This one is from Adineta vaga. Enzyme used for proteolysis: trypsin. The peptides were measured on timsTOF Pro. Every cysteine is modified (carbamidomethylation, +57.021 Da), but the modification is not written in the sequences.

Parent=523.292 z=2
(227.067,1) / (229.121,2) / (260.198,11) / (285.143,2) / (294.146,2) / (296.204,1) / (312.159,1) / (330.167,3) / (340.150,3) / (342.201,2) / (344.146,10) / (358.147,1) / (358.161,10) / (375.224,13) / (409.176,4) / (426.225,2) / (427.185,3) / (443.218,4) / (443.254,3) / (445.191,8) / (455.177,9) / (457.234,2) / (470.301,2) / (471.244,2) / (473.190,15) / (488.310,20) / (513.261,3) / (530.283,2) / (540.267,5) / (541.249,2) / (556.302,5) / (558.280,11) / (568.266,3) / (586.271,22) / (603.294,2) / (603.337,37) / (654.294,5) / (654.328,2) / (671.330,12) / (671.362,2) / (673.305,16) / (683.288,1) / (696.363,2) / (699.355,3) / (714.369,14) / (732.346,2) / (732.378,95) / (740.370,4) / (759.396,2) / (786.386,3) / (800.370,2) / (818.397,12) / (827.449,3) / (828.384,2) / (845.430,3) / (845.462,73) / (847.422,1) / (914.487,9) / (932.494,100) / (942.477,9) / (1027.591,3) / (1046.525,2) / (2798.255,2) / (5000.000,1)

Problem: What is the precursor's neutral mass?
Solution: 1044.569 Da = 2 × (m/z − 1.00728).

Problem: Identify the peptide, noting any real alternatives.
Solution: LSIEDLDLK
Assignment confidence: 99%

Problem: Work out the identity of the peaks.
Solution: 932.494 is y8, 732.378 is y6, 845.462 is y7, 603.337 is y5, 488.310 is y4, 473.190 is internal EDLD, 714.369 is y6-H2O, 375.224 is y3, 558.280 is b5, 260.198 is y2, 358.161 is internal IED, 344.146 is internal DLD, 914.487 is y8-H2O, 445.191 is internal SIED, 540.267 is b5-H2O, 340.150 is internal IED-H2O, 827.449 is y7-H2O, 443.254 is b4, 330.167 is internal SIE, 786.386 is b7, 530.283 is a5, 342.201 is internal LDL, 671.362 is b6, 471.244 is internal IEDL, 470.301 is y4-H2O, 229.121 is internal DL, 312.159 is internal SIE-H2O

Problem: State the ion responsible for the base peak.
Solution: The m/z 932.494 peak is y8, meaning the last 8 residues (SIEDLDLK), charge 1+.

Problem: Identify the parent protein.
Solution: Phosphoglycerate kinase (EDS130_LOCUS19870, A0A814P124, Adineta ricciae), residues 14 to 22; it is shared, with other genes numbering 5.